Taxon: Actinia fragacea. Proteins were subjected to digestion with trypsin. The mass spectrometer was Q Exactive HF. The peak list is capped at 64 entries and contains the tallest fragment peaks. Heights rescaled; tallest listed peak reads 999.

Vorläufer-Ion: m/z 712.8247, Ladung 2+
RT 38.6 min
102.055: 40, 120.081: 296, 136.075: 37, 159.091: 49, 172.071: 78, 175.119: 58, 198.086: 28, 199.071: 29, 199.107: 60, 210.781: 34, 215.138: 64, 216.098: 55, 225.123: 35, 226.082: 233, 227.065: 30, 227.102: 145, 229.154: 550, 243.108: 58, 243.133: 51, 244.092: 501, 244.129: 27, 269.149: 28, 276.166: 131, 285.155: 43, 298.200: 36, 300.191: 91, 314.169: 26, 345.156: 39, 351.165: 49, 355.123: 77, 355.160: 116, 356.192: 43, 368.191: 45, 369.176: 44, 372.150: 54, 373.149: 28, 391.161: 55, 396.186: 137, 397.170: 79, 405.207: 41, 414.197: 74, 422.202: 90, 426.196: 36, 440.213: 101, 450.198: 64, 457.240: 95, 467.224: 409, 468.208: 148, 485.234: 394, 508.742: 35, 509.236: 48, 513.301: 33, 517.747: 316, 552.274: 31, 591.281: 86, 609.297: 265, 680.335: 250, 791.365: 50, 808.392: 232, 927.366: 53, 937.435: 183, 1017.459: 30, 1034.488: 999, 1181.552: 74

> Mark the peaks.
y1+ +R at 175.119 | y2+ +T at 276.166 | y3+ +E at 405.207 | y4+ +F at 552.274 | y5+ +G at 609.297 | y6+ +A at 680.335 | y7+ +Q at 808.392 | y8+ +E at 937.435 | y9+ +P at 1034.488 | y9++ at 517.747 | y10+ +F at 1181.552 | y10++ at 591.281 | b2+ +EN at 244.092 | b3+ +F at 391.161 | y7-NH3+ at 791.365 | y7-NH3++ at 396.186 | y9-NH3+ at 1017.459 | y9-H2O++ at 508.742 | y9-NH3++ at 509.236 | b2-H2O+ at 226.082 | b2-NH3+ at 227.065 | b3-H2O+ at 373.149 | a1+ at 102.055 | a2+ at 216.098 | int. PE-CO at 199.107 | int. PE at 227.102 | int. PEQ at 355.160 | int. PEQA at 426.196 | F immonium at 120.081

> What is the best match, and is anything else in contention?
1) ENFPEQAGFETR (very high, 99%)